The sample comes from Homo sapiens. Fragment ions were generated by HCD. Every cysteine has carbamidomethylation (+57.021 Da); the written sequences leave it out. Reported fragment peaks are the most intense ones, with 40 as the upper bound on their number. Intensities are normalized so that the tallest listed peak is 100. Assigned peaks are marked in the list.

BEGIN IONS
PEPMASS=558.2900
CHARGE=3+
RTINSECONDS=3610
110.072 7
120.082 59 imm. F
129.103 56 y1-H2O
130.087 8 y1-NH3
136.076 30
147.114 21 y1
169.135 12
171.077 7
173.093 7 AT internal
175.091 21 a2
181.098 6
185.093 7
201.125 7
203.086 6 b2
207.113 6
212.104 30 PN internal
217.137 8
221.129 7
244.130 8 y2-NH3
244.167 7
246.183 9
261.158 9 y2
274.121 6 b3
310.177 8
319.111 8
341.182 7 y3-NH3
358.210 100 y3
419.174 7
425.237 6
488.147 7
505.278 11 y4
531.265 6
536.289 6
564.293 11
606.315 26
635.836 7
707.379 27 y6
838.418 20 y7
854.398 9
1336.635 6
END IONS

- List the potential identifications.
  MAATSFILMTTFPNK (very strong)